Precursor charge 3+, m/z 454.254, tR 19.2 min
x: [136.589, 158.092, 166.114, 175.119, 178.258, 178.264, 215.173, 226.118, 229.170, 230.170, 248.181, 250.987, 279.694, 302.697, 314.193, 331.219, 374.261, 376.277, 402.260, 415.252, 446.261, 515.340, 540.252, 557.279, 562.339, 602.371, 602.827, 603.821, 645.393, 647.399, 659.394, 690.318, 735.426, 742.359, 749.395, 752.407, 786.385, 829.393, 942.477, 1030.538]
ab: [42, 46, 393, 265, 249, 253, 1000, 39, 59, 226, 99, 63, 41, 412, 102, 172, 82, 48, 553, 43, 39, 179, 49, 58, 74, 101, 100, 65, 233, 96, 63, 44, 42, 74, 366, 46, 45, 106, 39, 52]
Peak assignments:
175.12 → y1 +R
166.11 → y2 2+ +R
331.22 → b1 +[TMT6plex]-T
402.26 → b2 +A
515.34 → b3 +L
602.37 → b4 +S
659.39 → b5 +G
1030.54 → b8 +QQD
158.09 → y1-NH3
314.19 → y2-NH3
557.28 → y4-NH3
742.36 → y6-NH3
829.39 → y7-NH3
942.48 → y8-NH3
374.26 → a2
230.17 → intact tag
Shortlist:
  [TMT6plex]-TALSGQQDRR - 99%
Modified residues: a TMT 6/10/11-plex tag on the N-terminus; Theoretical neutral mass: 1359.7422 Da; Cleavages seen: 7 of 9; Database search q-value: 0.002; Neutral mass: 1359.740 Da

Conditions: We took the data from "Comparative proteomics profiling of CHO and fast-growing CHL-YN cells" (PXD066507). The origin of the sample is Cricetulus griseus. Sample conditions: tmt channels: CHO-K1-IgG cells, CHL-YN-IgG cells, lung tissue (triplicates); fraction: 23. Proteins were cut into peptides with trypsin. Setup: Orbitrap Fusion Lumos, HCD.